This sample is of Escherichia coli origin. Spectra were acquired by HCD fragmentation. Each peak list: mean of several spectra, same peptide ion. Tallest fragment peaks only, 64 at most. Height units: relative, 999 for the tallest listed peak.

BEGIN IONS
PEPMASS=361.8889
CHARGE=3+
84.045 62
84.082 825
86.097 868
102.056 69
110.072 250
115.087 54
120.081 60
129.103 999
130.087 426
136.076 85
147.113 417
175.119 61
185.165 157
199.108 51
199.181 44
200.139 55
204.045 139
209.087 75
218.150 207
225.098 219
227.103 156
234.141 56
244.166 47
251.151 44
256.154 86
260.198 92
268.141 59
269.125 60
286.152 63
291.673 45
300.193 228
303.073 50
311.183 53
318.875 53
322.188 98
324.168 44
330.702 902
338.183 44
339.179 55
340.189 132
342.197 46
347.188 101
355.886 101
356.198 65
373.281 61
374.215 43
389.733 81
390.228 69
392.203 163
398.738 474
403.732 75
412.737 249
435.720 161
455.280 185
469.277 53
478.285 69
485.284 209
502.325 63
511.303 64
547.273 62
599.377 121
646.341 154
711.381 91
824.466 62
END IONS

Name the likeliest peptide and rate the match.
ERAKPEIIK (prob. 0.99)

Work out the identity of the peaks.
{"Imm-E-H2O": 84.045, "Imm-K-NH3": 84.082, "Imm-L/I": 86.097, "a1": 102.056, "y1-H2O": 129.103, "y1-NH3": 130.087, "y1": 147.113, "b4-H2O++": 234.141, "y2": 260.198, "b2-H2O": 268.141, "b2-NH3": 269.125, "b2": 286.152, "b5++": 291.673, "y5++": 300.193, "y8+++": 318.875, "b3-H2O": 339.179, "int(PEI)": 340.189, "b6-H2O++": 347.188, "p-H2O+++": 355.886, "b6++": 356.198, "y3": 373.281, "b7-H2O++": 403.732, "b7++": 412.737, "b8++": 469.277, "b4": 485.284, "y4": 502.325, "y5": 599.377, "b6": 711.381, "b7": 824.466}